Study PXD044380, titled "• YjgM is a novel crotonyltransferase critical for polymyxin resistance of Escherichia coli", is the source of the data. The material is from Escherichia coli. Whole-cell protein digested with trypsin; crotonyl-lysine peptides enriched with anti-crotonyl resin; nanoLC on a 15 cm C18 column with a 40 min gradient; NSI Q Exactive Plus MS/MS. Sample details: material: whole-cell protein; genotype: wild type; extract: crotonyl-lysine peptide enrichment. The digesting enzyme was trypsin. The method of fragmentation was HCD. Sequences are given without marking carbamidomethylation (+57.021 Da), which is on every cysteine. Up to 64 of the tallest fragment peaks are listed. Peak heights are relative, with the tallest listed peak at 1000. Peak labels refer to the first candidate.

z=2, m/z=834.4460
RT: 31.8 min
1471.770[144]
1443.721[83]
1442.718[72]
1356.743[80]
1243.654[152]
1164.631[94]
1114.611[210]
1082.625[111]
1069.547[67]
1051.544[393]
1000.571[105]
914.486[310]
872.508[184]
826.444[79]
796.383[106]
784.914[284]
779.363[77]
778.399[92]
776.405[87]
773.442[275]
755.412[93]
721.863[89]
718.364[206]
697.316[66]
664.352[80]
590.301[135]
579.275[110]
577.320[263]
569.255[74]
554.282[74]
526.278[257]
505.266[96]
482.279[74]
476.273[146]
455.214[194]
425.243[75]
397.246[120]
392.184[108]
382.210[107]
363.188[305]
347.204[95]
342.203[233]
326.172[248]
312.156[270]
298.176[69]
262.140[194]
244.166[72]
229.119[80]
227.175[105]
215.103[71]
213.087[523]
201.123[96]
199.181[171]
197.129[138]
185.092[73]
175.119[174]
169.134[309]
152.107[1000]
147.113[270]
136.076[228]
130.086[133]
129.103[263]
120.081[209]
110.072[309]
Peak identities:
147.113 y1 +K
262.140 y2 +D
363.188 y3 +T
476.273 y4 +L
577.320 y5 +T
773.442 y6 +K(cr)
872.508 y7 +V
1000.571 y8 +Q
1114.611 y9 +N
1243.654 y10 +E
1356.743 y11 +L
1471.770 y12 +D
784.914 y13^2+ +P
197.129 b2 +VP
312.156 b3 +D
425.243 b4 +L
554.282 b5 +E
796.383 b7 +NQ
129.103 y1-18
130.086 y1-17
776.405 y13-17^2+
779.363 b7-17
169.134 a2
397.246 a4
326.172 int(PDL)
455.214 int(PDLE)
569.255 int(PDLEN)
697.316 int(PDLENQ)
Candidate: VPDLENQVK(cr)TLTDK
Match confidence: 99%
Lower-ranked matches: none found
Mods: crotonylation on K9; Chemical formula: C73H122N18O26; Mass error: -0.2 ppm; Intensity explained: 44%; Bonds covered: 13 of 13; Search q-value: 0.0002; Protein: Uncharacterized protein YgiM (ygiM, P0ADU0); Order taken from the database: none